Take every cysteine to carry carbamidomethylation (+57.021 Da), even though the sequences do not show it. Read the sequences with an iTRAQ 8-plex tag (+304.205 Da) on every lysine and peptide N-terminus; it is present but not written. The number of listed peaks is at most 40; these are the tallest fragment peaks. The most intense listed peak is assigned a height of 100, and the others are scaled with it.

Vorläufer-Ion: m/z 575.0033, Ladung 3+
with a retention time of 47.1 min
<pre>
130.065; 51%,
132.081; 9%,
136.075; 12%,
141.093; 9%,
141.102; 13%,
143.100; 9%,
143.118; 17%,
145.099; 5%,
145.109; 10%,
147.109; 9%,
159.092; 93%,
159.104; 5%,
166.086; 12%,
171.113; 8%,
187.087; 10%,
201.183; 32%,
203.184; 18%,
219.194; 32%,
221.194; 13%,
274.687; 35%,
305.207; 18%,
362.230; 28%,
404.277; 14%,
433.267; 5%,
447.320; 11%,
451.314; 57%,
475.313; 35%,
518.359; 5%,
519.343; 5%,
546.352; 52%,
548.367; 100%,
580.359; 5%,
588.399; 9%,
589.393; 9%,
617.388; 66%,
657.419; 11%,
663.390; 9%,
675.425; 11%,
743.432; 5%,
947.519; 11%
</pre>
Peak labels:
| m/z | ion |
|---|---|
| 143.118 | int(GL-CO) |
| 159.092 | Imm-W |
| 171.113 | int(GL) |
| 274.687 | y2 2+ |
| 362.230 | b1 |
| 447.320 | a2 |
| 451.314 | y1 |
| 475.313 | b2 |
| 518.359 | a3 |
| 546.352 | b3 |
| 548.367 | y2 |
| 589.393 | a4 |
| 617.388 | b4 |
| 663.390 | y3 |
| 947.519 | b7 |
Candidate sequences: {"GLAAWSGLDPK": "very high"}
Molecular formula: C65[13C]14H127N19[15N]2O21
Share of listed intensity explained: 62%
Cleavages seen: 8 of 10
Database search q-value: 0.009
Neutral mass: 1721.988 Da

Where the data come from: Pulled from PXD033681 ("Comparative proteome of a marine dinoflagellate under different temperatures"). The material is from Prorocentrum donghaiense. Experimental condition: material: cells; medium: K medium in filtered seawater (30 psu); itraq mix: 19, 22, 25 and 28 °C, two biological replicates each. Cleavage enzyme: trypsin. Instrument: Q Exactive, HCD.